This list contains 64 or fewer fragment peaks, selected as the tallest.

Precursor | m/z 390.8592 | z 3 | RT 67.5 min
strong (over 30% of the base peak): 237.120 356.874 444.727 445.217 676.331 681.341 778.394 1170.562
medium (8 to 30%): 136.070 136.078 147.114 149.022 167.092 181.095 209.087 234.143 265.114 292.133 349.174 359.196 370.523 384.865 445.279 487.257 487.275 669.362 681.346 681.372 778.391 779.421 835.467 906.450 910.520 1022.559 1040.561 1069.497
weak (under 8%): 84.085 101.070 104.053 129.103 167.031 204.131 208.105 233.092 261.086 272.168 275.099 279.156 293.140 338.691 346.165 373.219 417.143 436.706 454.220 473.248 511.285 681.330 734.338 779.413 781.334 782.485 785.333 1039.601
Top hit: TYQPH(cam)NTPR
Confidence in the match: 0.90
Alternatives: none in contention
Elemental formula: C50H75N17O16
Theoretical neutral mass: 1169.5578 Da
Mass error: -1.7 ppm
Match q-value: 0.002
Taxon: Helicobacter pylori
Order taken from the database: P8-R9
Marked peaks: y2+ = 272.17; y3+ = 373.22; y4+ = 487.26; y5+ = 681.34; y6+ = 778.39; y7+ = 906.45; y8+ = 1069.50; b2+ = 265.11; y7-H2O++ = 444.73; y7-NH3++ = 445.22; b6-NH3+ = 781.33; a2+ = 237.12; parent+ = 1170.56; imm(Q) = 101.07; imm(Y) = 136.08

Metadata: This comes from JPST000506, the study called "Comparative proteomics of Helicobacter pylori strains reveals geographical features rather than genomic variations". Conditions of this sample: organism: Helicobacter pylori. The proteins underwent trypsin digestion.